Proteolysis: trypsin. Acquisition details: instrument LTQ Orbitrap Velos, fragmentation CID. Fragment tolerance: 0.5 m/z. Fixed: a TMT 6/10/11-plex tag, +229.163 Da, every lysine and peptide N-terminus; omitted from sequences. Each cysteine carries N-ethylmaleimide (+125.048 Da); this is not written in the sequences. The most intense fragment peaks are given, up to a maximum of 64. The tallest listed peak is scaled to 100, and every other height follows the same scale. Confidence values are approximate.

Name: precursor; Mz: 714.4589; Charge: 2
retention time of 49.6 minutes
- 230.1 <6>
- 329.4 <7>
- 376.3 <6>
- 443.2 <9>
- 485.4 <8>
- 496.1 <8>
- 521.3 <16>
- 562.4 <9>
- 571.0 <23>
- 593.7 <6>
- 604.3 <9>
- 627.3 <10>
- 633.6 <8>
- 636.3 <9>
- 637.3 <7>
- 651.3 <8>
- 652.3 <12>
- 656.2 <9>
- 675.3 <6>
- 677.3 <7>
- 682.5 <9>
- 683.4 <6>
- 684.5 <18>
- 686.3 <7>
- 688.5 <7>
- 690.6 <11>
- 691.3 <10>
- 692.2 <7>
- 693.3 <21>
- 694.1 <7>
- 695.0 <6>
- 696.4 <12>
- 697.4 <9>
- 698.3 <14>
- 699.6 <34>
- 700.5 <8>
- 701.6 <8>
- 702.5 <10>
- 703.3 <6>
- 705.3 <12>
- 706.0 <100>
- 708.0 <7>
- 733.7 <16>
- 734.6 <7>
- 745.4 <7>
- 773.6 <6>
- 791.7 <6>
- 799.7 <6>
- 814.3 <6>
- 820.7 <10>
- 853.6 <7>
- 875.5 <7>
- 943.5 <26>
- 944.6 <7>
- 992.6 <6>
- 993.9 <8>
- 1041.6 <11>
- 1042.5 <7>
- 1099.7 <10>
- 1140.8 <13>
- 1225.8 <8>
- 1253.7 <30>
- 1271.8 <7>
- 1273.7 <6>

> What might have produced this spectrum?
1. VRPFAVAAVLR	95%

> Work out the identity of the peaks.
  329.4 b1
  485.4 b2
  521.3 b8 2+
  571.0 b9 2+
  699.6 y7
  700.5 y7 13C
  705.3 prec-H2O 2+
  943.5 y9
  944.6 y9 13C
  1041.6 b8
  1042.5 b8 13C
  1099.7 y10
  1140.8 b9
  1253.7 b10

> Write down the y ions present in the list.
y7, y9 and y10.

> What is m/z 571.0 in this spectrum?
At m/z 571.0 the ion is b9 2+, which denotes the first 9 residues (VRPFAVAAV), charge 2+.

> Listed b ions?
b1, b2, b8, b9 and b10.